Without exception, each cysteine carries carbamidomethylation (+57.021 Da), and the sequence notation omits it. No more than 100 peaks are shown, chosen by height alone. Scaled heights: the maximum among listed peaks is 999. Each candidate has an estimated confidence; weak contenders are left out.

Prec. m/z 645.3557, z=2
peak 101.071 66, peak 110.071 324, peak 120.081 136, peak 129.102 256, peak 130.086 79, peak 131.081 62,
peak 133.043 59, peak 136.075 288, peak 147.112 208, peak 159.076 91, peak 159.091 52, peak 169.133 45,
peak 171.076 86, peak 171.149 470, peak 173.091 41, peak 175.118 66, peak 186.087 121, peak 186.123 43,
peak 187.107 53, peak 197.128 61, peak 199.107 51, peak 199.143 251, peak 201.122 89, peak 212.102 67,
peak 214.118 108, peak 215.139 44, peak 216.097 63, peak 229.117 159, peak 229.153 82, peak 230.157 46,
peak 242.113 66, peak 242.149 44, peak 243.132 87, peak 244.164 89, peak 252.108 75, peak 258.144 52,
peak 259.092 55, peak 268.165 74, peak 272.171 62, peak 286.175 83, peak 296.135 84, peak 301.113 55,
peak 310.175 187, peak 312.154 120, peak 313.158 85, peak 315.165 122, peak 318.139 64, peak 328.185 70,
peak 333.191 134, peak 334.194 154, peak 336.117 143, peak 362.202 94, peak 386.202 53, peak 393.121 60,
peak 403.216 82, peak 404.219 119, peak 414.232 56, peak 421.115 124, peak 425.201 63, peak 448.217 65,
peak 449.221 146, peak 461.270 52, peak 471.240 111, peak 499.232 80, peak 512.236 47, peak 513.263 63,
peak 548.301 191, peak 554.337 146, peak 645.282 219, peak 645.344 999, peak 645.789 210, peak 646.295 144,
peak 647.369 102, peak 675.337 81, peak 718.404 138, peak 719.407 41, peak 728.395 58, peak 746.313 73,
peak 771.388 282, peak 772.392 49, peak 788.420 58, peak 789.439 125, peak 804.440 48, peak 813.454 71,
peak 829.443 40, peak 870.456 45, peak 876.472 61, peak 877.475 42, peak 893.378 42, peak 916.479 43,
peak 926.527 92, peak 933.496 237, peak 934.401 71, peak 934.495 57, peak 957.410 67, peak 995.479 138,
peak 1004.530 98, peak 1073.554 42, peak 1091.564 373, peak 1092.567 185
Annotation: a2 at 171.149; y13 at 1091.564; y1-H2O at 129.102; b2 at 199.143; y11 at 933.496; y1 at 147.112; y6 at 548.301; y13 isotope at 1092.567; y8 at 718.404; y9 at 789.439; int VSAG at 315.165; y7 at 647.369; y12 at 1004.530; y4 at 362.202; y2-NH3 at 201.122; b3 at 286.175; y1-NH3 at 130.086; b3-H2O at 268.165; int SAG at 216.097; y10 at 876.472; y11 isotope at 934.495; b5 at 414.232; int VSA at 258.144; y5 at 461.270; int AAV at 242.149; y10 isotope at 877.475; y13-H2O at 1073.554; y8 isotope at 719.407; b10 at 829.443
Likeliest peptide: VVSAGSAAVSVGSAK, near certain
Calculated monoisotopic mass: 1288.6987 Da
Error: -1.4 ppm
Share of listed intensity explained: 33%
Backbone bonds with an ion: 11 of 14
From protein: Sperm flagellar protein 2-like (LOC116297120, A0A6P8I0A0)
Measured neutral mass: 1288.697 Da

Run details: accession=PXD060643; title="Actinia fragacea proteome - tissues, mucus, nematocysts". Species of origin: Actinia fragacea. Sample conditions: extract: SDT buffer protein extract, trypsin digest. Digestion was done with trypsin. These spectra were measured on Q Exactive HF.